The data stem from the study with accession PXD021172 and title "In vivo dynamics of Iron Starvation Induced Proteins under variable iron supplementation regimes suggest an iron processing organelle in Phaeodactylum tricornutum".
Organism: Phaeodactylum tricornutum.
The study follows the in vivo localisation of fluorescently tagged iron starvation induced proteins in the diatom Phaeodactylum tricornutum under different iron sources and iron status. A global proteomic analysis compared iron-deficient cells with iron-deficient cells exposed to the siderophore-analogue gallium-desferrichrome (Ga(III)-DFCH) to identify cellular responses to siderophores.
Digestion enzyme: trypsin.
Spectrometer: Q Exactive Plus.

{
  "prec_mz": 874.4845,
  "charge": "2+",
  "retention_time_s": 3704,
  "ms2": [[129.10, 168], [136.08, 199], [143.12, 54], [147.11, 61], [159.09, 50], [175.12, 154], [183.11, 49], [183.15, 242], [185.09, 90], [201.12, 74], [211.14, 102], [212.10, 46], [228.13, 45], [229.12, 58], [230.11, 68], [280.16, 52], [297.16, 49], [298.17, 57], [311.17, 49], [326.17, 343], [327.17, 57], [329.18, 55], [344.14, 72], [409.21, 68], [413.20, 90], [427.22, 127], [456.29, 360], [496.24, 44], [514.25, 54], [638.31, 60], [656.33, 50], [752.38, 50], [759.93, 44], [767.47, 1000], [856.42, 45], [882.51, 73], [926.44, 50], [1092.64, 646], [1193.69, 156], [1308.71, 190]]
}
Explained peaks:
mz,ion
175.12,y1 +R
456.29,y4 +PLA
767.47,y7 +PTI
882.51,y8 +D
1092.64,y10 +PL
1193.69,y11 +T
1308.71,y12 +D
759.93,y14++ +PI
230.11,b3 +AAS
327.17,b4 +P
656.33,b7 +IDT
212.10,b3-H2O
638.31,b7-H2O
183.15,PI-CO internal
185.09,SP internal
201.12,ID-CO internal
211.14,PI internal
229.12,ID internal
280.16,SPI-H2O internal
298.17,SPI internal
326.17,PID internal
413.20,SPID internal
427.22,PIDT internal
Ranking:
1. AASPIDTPLDPTIPLAR, 99%
Theoretical neutral mass: 1746.9516 Da | Share of listed intensity explained: 78% | Backbone bonds with an ion: 9 of 16 | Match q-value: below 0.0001 | Protein: Uncharacterized protein (PHATRDRAFT_47032, B7G280) | Residues: 91-107 | Organism: Phaeodactylum tricornutum | Neutral mass: 1746.954 Da | Stretches of unproven order: A1-S3, P8-L9, P11-I13, P14-A16